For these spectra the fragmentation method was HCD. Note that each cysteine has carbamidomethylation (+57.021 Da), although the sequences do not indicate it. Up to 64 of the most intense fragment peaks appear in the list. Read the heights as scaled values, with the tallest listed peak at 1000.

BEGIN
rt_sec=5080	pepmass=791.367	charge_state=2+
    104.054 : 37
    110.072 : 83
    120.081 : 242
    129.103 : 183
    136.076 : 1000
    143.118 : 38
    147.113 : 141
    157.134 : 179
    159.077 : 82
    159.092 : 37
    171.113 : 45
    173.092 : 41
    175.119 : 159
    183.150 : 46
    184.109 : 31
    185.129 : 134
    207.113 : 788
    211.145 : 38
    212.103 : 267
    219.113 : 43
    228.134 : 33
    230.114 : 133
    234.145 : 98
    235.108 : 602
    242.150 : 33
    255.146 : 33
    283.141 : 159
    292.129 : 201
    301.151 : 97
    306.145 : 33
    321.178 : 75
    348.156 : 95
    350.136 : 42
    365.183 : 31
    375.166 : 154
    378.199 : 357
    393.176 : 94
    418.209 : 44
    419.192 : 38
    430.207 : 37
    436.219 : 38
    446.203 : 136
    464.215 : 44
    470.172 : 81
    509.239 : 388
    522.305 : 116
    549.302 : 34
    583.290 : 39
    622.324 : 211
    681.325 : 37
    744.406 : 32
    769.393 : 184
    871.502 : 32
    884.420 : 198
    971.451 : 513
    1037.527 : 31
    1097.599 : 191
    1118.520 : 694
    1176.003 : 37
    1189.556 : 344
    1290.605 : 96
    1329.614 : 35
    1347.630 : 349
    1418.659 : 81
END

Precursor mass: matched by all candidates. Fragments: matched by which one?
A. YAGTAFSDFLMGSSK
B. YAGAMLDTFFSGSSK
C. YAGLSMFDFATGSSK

Best fit: A

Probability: 99%
Fragment ions:
| m/z | ion |
|---|---|
| 147.113 | y1 |
| 234.145 | y2 |
| 321.178 | y3 |
| 378.199 | y4 |
| 509.239 | y5 |
| 622.324 | y6 |
| 769.393 | y7 |
| 884.420 | y8 |
| 971.451 | y9 |
| 1118.520 | y10 |
| 1189.556 | y11 |
| 1290.605 | y12 |
| 1347.630 | y13 |
| 1418.659 | y14 |
| 235.108 | b2 |
| 292.129 | b3 |
| 393.176 | b4 |
| 464.215 | b5 |
| 129.103 | y1-H2O |
| 1329.614 | y13-H2O |
| 375.166 | b4-H2O |
| 446.203 | b5-H2O |
| 207.113 | a2 |
| 365.183 | a4 |
| 436.219 | a5 |
| 159.077 | int. GT |
| 173.092 | int. TA |
| 212.103 | int. AGT-H2O |
| 219.113 | int. AF |
| 230.114 | int. AGT |
| 301.151 | int. AGTA |
| 306.145 | int. AFS |
| 350.136 | int. FSD |
| 104.054 | immonium M |
| 120.081 | immonium F |
| 136.076 | immonium Y |